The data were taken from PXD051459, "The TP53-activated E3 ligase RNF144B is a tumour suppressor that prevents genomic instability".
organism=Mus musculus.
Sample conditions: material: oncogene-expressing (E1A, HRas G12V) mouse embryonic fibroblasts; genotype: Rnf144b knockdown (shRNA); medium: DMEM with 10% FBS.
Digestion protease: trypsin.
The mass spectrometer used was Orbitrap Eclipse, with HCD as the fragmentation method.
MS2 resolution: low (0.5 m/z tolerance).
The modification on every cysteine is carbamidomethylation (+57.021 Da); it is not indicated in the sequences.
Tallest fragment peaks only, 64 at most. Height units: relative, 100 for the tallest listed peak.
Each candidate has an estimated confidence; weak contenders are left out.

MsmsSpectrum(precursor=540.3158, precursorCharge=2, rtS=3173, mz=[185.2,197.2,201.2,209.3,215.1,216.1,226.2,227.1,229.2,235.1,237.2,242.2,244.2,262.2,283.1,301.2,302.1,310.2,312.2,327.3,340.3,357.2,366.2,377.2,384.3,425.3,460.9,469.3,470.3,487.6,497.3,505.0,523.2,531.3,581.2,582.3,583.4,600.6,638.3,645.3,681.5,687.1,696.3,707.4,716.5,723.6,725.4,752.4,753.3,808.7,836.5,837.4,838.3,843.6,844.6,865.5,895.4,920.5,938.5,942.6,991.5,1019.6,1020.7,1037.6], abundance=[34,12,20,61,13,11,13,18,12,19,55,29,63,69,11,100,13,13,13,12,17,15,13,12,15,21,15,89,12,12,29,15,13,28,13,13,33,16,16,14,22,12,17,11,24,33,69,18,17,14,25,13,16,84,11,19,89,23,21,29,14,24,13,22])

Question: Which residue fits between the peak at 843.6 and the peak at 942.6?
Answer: The gap is 99.0, which matches valine (V), residue mass 99.1.

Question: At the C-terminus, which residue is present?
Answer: Lysine [K].

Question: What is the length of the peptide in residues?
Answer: Its length is 9 residues.

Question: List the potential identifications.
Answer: HVFLPELPK, very high, 99%

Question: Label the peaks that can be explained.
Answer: y4-NH3 or a4 = 469.3; y7 = 843.6; y2 = 244.2; a2 = 209.3; b2 = 237.2; y5 = 583.4; b4 = 497.3; y8 = 942.6; precursor-H2O++ = 531.3; b7 = 836.5; y3-NH3 = 340.3; b3 = 384.3; y3 = 357.2; b3-H2O = 366.2; y2-H2O = 226.2; b7 M+1 = 837.4; y7 M+1 = 844.6

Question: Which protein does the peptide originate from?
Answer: Chromosome alignment-maintaining phosphoprotein 1 (Champ1, Q8K327), residues 547 to 555.

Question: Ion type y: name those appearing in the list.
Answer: y2, y3, y5, y7 and y8.